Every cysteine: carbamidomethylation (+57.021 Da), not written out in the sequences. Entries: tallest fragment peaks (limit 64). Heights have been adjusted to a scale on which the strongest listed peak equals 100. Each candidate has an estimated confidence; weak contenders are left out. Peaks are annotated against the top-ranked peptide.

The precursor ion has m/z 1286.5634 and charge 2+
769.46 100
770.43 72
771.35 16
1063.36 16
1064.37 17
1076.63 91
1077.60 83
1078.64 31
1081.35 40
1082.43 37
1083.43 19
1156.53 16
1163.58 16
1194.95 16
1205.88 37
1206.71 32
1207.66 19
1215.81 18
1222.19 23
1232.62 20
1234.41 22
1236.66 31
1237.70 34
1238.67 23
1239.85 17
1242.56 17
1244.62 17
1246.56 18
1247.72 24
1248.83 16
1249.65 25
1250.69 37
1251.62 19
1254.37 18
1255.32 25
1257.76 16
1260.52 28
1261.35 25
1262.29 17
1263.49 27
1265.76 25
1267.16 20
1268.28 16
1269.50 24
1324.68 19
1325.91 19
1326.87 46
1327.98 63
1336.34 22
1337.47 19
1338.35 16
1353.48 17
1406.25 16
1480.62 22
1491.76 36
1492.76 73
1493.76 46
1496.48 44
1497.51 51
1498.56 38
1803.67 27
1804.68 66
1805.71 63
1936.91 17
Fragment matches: 769.46: y7, 1076.63: y10 +PPL, 1236.66: y11 +C, 1491.76: y14 +PAS, 1081.35: b10, 1336.34: b13 +PAS, 1496.48: b14 +C, 1803.67: b17 +PPL, 1063.36: b10-H2O, 1064.37: b10-NH3, 1337.47: b13 13C, 1497.51: b14 13C
Rank 1: SSSDTCGPCEPASCPPLPPLGCLL
Reliability: 0.60
Also possible: something unlisted (confidence 0.40)
Observed mass: 2571.112 Da

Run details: The specimen is from Homo sapiens. The sample: method: Orbitrap Fusion Lumos, chymotrypsin digest, CID. Cleavage enzyme: chymotrypsin. The method of fragmentation was CID. The fragment scans are low resolution (about ±0.5 m/z).